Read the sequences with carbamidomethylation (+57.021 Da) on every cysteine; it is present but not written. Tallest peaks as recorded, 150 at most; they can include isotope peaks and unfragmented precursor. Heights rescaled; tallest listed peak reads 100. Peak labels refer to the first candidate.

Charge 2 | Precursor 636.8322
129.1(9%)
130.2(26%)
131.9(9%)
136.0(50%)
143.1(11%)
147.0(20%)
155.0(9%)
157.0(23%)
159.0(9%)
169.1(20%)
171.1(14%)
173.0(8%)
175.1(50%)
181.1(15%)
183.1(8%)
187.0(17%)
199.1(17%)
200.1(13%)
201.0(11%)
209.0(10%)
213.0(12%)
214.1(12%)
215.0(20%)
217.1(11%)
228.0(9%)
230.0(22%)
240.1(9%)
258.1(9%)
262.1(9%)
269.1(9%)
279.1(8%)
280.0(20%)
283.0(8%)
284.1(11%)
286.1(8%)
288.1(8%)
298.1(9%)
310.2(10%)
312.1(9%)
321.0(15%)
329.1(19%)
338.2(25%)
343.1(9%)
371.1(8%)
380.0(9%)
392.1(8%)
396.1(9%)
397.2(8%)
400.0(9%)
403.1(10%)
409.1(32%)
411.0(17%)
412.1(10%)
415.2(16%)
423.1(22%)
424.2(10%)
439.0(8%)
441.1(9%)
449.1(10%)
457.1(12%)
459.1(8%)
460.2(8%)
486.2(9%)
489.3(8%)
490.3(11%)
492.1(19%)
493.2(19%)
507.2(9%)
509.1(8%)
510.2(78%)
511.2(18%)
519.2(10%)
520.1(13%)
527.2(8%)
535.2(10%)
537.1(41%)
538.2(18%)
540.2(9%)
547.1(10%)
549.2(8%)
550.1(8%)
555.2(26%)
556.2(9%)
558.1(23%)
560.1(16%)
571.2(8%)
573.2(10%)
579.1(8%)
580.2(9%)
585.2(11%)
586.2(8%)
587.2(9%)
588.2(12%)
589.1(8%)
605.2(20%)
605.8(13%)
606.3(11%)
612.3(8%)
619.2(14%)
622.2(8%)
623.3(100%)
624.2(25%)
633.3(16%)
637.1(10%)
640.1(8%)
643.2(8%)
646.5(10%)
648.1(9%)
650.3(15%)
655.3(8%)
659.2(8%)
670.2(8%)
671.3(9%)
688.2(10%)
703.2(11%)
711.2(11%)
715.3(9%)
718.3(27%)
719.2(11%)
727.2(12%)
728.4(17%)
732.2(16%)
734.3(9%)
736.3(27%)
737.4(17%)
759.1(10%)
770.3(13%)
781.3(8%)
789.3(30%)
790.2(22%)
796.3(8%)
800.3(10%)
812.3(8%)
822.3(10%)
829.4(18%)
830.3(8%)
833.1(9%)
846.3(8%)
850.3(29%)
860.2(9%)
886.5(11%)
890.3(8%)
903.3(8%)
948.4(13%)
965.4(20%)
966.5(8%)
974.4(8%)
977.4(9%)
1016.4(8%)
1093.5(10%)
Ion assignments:
y1 +R	175.1
y2 +Y	338.2
y3 +A	409.1
y4 +T	510.2
y5 +I	623.3
y6 +I	736.3
y7 +N	850.3
y8 +D	965.4
b2 +(pyro)-QP	209.0
b4 +VD	423.1
b5 +N	537.1
b6 +I	650.3
y1-H2O	157.0
y2-NH3	321.0
y3-NH3	392.1
y4-NH3	493.2
b5-H2O	519.2
b5-NH3	520.1
b6-NH3	633.3
a2	181.1
a3	280.0
a5	509.1
a6	622.2
imm Y	136.0
y4 13C	511.2
b5 13C	538.2
y5 13C	624.2
y6 13C	737.4
y8 13C	966.5
Call: (pyro)-QPVDNIITAYR
ID confidence: 0.99
Elemental formula: C57H89N15O18 | Calculated mass: 1271.6510 Da | Mass error: -0.9 ppm | Share of listed intensity explained: 35% | Bonds covered: 9 of 10 | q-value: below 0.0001 | Organism: Trichodesmium erythraeum | Stretches of unproven order: Q1-P2

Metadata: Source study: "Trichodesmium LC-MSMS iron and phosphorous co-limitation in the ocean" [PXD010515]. Material from Trichodesmium erythraeum IMS101 was analysed. Proteins were cut into peptides with trypsin. Spectrometer: Orbitrap Fusion. MS2 resolution: low (0.5 m/z tolerance).